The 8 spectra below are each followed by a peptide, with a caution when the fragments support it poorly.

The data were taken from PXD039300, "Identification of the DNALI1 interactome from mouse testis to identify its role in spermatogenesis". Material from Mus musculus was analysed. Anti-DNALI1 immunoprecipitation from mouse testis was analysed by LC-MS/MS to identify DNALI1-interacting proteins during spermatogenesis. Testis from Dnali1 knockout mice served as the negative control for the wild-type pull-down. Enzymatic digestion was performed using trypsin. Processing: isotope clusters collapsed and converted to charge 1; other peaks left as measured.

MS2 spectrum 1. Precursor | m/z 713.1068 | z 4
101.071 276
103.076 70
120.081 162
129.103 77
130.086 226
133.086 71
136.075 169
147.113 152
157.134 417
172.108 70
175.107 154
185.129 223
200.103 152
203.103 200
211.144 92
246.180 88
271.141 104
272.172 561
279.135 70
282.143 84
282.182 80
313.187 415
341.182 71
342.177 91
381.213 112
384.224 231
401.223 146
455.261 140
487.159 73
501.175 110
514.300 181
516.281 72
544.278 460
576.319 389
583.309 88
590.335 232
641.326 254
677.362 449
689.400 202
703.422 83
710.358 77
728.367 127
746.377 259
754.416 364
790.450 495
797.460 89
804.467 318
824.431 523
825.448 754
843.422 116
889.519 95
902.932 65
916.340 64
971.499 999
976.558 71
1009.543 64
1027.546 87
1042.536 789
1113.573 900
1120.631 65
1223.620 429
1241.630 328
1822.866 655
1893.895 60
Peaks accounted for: -
Interpretation: unassigned

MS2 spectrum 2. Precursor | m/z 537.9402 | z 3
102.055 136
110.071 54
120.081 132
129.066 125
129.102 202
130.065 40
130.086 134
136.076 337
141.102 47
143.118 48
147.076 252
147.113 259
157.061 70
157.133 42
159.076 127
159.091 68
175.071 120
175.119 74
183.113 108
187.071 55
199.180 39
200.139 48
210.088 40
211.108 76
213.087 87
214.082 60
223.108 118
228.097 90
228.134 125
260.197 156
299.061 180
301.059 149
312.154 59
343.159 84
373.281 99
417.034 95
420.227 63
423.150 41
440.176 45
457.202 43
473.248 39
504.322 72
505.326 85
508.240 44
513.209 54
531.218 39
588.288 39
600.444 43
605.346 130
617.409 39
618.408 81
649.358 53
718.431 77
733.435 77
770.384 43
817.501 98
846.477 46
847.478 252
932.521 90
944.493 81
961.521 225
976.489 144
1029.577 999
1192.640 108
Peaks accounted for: 147.113 = y1 +K, 260.197 = y2 +L, 420.227 = y3 +C[+57.0215], 605.346 = y4 +K[+57.0215], 718.431 = y5 +L, 817.501 = y6 +V, 932.521 = y7 +D, 1029.577 = y8 +P, 1192.640 = y9 +Y, 175.071 = b2 +SS, 129.102 = y1-H2O, 130.086 = y1-NH3, 157.061 = b2-H2O, 214.082 = b3-H2O, 588.288 = b11-NH3²⁺, 147.076 = a2, 159.076 = int GT, 213.087 = int PD, 312.154 = int PDV, 770.384 = int PDVLK[+57.0215]C[+57.0215], 136.076 = Y immonium
Interpretation: SSGTSYPDVLK[+57.0215]C[+57.0215]LK [fairly high, 90%]
PTMs: carbamidomethylation on K11 and carbamidomethylation on C12 | Chemical formula: C69H114N18O24S | Precursor error: +0.8 ppm | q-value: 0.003

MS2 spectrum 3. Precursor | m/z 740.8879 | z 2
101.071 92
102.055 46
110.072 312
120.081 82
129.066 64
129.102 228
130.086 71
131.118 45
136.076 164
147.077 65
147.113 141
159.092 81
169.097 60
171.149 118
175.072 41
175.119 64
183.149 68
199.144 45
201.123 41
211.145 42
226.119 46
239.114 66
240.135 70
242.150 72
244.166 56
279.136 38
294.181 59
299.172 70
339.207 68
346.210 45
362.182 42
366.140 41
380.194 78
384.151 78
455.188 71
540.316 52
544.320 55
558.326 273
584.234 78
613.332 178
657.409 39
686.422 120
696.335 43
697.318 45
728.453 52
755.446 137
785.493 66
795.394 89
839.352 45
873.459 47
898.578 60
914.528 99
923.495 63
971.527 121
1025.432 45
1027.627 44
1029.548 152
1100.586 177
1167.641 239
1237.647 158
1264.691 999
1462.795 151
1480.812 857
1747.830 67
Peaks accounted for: 175.119 = y1 +R, 544.320 = y4 +IQQ, 657.409 = y5 +I, 914.528 = y7 +WA, 1029.548 = y8 +D, 1100.586 = y9 +A, 1237.647 = y10 +H, 380.194 = b3 +EIH, 362.182 = b3-H2O, 102.055 = a1, 101.071 = Q immonium, 110.072 = H immonium, 159.092 = W immonium
Interpretation: EIHADWAIIQQR picked at isotope +1 [high, 98%]
PTMs: none | Chemical formula: C66H102N20O19 | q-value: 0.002

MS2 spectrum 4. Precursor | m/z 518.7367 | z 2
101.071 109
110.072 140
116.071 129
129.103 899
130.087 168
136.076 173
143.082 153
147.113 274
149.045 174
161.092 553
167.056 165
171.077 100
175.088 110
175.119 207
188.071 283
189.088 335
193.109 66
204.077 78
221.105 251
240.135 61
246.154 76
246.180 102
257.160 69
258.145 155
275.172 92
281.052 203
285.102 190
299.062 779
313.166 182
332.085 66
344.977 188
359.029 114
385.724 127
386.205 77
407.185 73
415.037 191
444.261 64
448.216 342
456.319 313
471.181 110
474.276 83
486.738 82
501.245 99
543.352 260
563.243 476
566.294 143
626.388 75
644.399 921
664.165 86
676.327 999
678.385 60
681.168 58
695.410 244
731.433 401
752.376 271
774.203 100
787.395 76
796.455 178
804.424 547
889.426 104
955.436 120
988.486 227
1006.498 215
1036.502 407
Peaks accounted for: 147.113 = y1 +K, 275.172 = y2 +Q, 566.294 = y4 +YQ, 752.376 = y5 +W, 889.426 = y6 +H, 285.102 = b2 +M[+15.9949]H, 471.181 = b3 +W, 129.103 = y1-H2O, 130.087 = y1-NH3, 257.160 = y2-H2O, 258.145 = y2-NH3, 386.205 = y3-NH3, 221.105 = b2-CH4SO, 407.185 = b3-CH4SO, 486.738 = prec-CH4SO²⁺, 101.071 = Q immonium, 110.072 = H immonium, 136.076 = Y immonium
Interpretation: M[+15.9949]HWYQQK [fairly high, 85%]
PTMs: oxidation on M1 | Chemical formula: C47H65N13O12S | Precursor error: -0.8 ppm | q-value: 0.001

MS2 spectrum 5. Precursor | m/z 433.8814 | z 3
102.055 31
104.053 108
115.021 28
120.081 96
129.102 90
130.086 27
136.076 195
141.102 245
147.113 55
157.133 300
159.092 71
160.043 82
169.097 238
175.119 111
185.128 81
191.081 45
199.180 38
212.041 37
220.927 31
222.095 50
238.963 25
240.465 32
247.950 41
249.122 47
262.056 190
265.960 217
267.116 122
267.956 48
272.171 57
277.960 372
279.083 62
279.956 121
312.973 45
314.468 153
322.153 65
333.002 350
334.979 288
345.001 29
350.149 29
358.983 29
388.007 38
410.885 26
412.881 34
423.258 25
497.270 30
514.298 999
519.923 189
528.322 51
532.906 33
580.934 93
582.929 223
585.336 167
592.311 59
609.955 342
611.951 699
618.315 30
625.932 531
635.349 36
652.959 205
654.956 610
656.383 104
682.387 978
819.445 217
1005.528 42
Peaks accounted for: 175.119 = y1 +R, 272.171 = y2 +P, 528.322 = y4 +QK, 656.383 = y5 +Q, 819.445 = y6 +Y, 1005.528 = y7 +W, 267.116 = a2, 104.053 = M immonium, 136.076 = Y immonium, 159.092 = W immonium
Interpretation: MYWYQQKPR [fairly high, 85%]
PTMs: none | Chemical formula: C61H86N16O14S | Precursor error: -0.5 ppm | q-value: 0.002

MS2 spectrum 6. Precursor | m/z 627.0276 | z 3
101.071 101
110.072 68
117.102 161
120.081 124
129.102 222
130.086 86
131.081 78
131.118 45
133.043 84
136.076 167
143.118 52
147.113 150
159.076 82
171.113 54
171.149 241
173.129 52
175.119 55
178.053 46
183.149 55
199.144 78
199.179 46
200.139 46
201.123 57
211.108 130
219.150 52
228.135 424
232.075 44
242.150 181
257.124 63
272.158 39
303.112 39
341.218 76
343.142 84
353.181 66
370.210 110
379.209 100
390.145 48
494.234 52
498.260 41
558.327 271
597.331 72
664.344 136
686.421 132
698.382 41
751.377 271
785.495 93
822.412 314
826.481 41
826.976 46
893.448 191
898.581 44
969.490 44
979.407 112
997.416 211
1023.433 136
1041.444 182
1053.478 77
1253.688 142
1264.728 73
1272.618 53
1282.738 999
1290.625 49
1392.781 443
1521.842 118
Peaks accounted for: 147.113 = y1 +K, 558.327 = y6, 686.421 = y7 +K, 785.495 = y8 +V, 898.581 = y9 +L, 1282.738 = y13, 826.481 = y16²⁺ +LQQ, 228.135 = b2 +VQ, 341.218 = b3 +L, 597.331 = b5 +QQ, 129.102 = y1-H2O, 130.086 = y1-NH3, 1264.728 = y13-H2O, 1392.781 = y14-H2O, 1521.842 = y15-NH3, 211.108 = b2-NH3, 200.139 = a2, 131.081 = int GT-CO, 159.076 = int GT, 242.150 = int QL, 257.124 = int QQ, 370.210 = int QLQ, 498.260 = int PGTEL, 101.071 = Q immonium, 826.976 = y16²⁺ M+1
Interpretation: VQLQQPGTELVKPGASVK [fairly high, 90%]
PTMs: none | Chemical formula: C83H143N23O26 | Precursor error: +1.9 ppm | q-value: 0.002

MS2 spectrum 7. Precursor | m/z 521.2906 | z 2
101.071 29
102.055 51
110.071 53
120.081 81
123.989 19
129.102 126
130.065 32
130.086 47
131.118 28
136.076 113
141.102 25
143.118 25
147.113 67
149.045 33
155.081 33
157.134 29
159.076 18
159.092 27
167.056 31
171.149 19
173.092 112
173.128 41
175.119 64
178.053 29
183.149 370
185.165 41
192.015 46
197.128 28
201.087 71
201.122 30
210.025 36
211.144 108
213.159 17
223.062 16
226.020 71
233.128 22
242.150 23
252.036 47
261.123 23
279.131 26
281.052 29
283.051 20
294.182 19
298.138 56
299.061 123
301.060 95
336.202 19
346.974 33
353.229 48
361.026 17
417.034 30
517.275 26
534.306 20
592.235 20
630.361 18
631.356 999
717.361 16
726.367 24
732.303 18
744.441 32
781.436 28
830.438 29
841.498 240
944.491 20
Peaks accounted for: 279.131 = y2 +PY, 534.306 = y4 +VR, 631.356 = y5 +P, 744.441 = y6 +I, 841.498 = y7 +P, 201.087 = b2 +AE, 298.138 = b3 +P, 261.123 = y2-H2O, 517.275 = y4-NH3, 173.092 = a2, 183.149 = int PI-CO, 197.128 = int PV, 211.144 = int PI, 353.229 = int PVR, 102.055 = E immonium, 136.076 = Y immonium
Interpretation: AEPIPVRPY [high, 98%]
PTMs: none | Chemical formula: C49H76N12O13 | Precursor error: +1.1 ppm | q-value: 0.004

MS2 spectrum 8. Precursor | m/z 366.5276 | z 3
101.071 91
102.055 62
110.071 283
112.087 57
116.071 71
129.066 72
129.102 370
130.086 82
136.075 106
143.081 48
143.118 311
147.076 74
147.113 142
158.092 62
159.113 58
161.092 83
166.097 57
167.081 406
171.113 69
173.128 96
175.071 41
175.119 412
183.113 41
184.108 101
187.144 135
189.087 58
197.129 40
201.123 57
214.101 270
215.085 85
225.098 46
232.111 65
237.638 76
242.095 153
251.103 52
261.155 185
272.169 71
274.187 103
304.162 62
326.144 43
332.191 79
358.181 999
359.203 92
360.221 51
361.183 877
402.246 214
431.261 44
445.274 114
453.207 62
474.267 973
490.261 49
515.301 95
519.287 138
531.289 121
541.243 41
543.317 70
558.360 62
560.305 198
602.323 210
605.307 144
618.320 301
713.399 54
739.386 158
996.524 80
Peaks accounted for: 175.119 = y1 +R, 359.203 = y3 +PS, 515.301 = y5 +GV, 602.323 = y6 +S, 996.524 = y10, 189.087 = b2 +TS, 158.092 = y1-NH3, 361.183 = b8-H2O²⁺, 161.092 = a2, 110.071 = H immonium, 112.087 = R-NH3 immonium
Interpretation: TSGLHSGVPSR [high, 99%]
PTMs: none | Chemical formula: C45H76N16O16 | Precursor error: -1.4 ppm | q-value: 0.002